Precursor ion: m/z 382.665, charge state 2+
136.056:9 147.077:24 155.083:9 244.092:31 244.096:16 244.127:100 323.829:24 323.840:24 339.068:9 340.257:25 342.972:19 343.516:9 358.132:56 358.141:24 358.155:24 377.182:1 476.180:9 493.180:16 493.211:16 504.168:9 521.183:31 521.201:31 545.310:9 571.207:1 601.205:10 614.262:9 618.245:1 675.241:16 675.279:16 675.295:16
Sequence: DQNYPGA - 99%
Chemical formula: C32H45N9O13
Theoretical neutral mass: 763.3137 Da
Explained intensity: 48%
Bond coverage: 5 of 6
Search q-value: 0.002
Protein match: Protease 1 (P15636)
Neutral mass: 763.315 Da
Labelled peaks: y2 at 147.077; internal-PG at 155.083; b2 at 244.092; y3 at 244.127; b3 at 358.132; b4-NH3 at 504.168; b4 at 521.201; b5-NH3 at 601.205; b5 at 618.245; b6 at 675.279

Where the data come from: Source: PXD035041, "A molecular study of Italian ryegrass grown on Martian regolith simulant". Biological source: Lolium multiflorum. Italian ryegrass (Lolium multiflorum) was grown for 14 days on normal soil or on a Martian regolith simulant (MMS-1) to study molecular responses. Leaf and root proteomes were profiled in three biological replicates per condition, alongside gene expression, microscopy and soil analyses. Conditions of this sample: material: root. Protease: trypsin. Instrument = TripleTOF 6600.